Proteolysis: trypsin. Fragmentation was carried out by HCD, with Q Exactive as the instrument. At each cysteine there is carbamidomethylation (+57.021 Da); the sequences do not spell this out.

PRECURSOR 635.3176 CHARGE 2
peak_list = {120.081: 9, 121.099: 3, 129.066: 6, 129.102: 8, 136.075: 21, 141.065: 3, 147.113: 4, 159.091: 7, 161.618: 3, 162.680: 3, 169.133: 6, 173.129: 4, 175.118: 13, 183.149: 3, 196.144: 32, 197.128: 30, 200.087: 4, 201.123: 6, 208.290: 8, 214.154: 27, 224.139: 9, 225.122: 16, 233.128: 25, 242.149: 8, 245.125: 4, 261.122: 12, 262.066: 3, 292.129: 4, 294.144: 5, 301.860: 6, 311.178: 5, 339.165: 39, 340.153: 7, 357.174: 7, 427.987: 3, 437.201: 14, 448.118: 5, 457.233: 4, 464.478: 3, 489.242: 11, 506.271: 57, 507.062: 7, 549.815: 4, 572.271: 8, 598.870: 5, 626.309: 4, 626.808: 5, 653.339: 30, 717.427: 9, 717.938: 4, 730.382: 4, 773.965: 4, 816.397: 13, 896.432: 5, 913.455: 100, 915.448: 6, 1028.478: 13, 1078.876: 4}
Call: QLDPYFPFSR, probability 99%
Chemical formula: C61H84N14O16
Error: +1.3 ppm
Bond coverage: 6 of 9
Precursor neutral mass: 1268.621 Da
Identified fragments: 175.118 (y1); 506.271 (y4); 653.339 (y5); 816.397 (y6); 913.455 (y7); 457.233 (y7^2); 1028.478 (y8); 242.149 (b2); 357.174 (b3); 245.125 (y2-NH3); 489.242 (y4-NH3); 896.432 (y7-NH3); 224.139 (b2-H2O); 225.122 (b2-NH3); 339.165 (b3-H2O); 340.153 (b3-NH3); 437.201 (b4-NH3); 214.154 (a2); 626.309 (parent-H2O^2); 626.808 (parent-NH3^2); 233.128 (int. PY-CO); 261.122 (int. PY); 120.081 (imm(F)); 136.075 (imm(Y))